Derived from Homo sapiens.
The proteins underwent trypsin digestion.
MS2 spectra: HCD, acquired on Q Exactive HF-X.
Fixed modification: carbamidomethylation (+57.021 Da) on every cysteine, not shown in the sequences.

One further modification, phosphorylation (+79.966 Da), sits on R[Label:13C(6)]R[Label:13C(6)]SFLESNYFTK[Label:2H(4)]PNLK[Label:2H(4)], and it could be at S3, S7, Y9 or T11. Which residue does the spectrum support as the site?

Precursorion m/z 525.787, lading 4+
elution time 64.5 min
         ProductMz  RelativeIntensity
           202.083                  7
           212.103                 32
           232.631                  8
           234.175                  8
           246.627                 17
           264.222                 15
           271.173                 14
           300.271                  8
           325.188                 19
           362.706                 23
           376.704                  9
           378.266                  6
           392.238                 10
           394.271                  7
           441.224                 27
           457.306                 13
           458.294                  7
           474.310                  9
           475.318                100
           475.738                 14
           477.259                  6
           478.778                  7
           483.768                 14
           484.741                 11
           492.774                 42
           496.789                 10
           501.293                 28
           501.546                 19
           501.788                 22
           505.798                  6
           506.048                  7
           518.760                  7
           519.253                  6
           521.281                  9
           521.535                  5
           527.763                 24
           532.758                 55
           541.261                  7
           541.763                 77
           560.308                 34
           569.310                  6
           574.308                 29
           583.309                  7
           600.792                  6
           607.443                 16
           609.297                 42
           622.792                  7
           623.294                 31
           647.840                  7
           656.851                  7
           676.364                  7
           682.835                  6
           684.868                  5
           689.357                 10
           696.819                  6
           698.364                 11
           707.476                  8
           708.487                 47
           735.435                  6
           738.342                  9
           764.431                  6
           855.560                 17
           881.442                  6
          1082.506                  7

When tested against b3²⁺ at 246.627, b5²⁺ at 376.704 and b6²⁺ at 441.224, the placement at S3 holds and the placement at S7 does not. The signal assigned to b3²⁺ at 246.627, b6²⁺ at 441.224 and b8²⁺ at 541.763 is compatible with S3 and not with Y9. What is seen for b8²⁺ at 541.763, b9²⁺ at 623.294 and y6 at 708.487 fits S3 and does not fit T11. S3 bears the modification, and the peptide is R[Label:13C(6)]R[Label:13C(6)]S[Phospho]FLESNYFTK[Label:2H(4)]PNLK[Label:2H(4)].

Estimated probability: 0.99
Assigned peaks: y2 = 264.222; y3 = 378.266; y4 = 475.318; y5 = 607.443; y6 = 708.487; y7 = 855.560; b3²⁺ = 246.627; b5²⁺ = 376.704; b6 = 881.442; b6²⁺ = 441.224; b7²⁺ = 484.741; b8²⁺ = 541.763; b9²⁺ = 623.294; y4-H2O = 457.306; y4-NH3 = 458.294; b3-H3PO4 = 394.271; b4-H3PO4²⁺ = 271.173; b6-H3PO4²⁺ = 392.238; b7-H2O²⁺ = 475.738; b8-H3PO4²⁺ = 492.774; b8-H2O²⁺ = 532.758; b9-H3PO4²⁺ = 574.308; b10-H3PO4²⁺ = 647.840; b11-H3PO4²⁺ = 698.364; b11-H2O²⁺ = 738.342; b12-H3PO4²⁺ = 764.431; parent-H3PO4⁴⁺ = 501.293; parent-H2O⁴⁺ = 521.281; parent-NH3⁴⁺ = 521.535; int(SN) = 202.083; int(PN) = 212.103; int(TK[Label:2H(4)]) = 234.175; int(PNL) = 325.188; parent-H3PO4⁴⁺+i = 501.546